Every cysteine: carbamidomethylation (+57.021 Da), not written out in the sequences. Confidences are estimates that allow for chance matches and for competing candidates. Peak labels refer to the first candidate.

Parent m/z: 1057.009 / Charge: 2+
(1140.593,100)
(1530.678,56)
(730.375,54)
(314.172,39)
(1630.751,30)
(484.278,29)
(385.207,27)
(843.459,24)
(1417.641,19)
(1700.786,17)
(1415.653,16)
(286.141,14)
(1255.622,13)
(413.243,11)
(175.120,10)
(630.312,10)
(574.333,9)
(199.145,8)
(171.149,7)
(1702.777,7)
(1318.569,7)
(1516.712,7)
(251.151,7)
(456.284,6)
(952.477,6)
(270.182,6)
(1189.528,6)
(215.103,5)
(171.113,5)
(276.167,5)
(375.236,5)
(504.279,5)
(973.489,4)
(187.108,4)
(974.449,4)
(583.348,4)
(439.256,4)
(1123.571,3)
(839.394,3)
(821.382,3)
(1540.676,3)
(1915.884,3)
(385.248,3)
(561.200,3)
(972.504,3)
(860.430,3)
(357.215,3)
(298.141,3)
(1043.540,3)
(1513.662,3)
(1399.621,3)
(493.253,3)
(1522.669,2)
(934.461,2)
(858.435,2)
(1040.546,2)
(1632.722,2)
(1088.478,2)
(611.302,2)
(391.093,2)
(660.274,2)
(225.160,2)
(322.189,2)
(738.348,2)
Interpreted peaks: 1140.59: y10; 1530.68: y13; 730.38: y6; 314.17: b3; 484.28: b5; 385.21: internal VDVA; 843.46: y7; 1700.79: y15; 1415.65: y12; 286.14: internal DVA; 1255.62: y11; 413.24: b4; 175.12: y1; 199.15: b2; 171.15: a2; 456.28: a5; 270.18: internal VAV; 215.10: internal VD; 171.11: internal VA; 276.17: y2; 375.24: y3; 504.28: y4; 187.11: internal VD-CO; 583.35: b6; 1123.57: y10-NH3; 385.25: a4; 972.50: y8; 298.14: internal PAE; 1043.54: y9; 1513.66: y13-NH3; 391.09: internal DCD
Proposed sequence: VVDVAVDCDPAELPEEVTR (prob. 99%)
PTMs: only the fixed ones; Calculated monoisotopic mass: 2112.0045 Da; Explained intensity: 74%; Protein's organism: Streptomyces rimosus; Neutral mass: 2112.003 Da; Residues whose order the peaks leave open: P14-E15

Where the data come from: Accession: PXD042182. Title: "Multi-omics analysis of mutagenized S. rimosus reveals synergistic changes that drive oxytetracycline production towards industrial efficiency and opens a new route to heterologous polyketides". The sample was sourced from Streptomyces rimosus subsp. rimosus. Sample conditions: material: cells. Proteins were proteolysed with trypsin. Acquired on Q Exactive HF. Processing: isotope clusters collapsed and converted to charge 1; other peaks left as measured.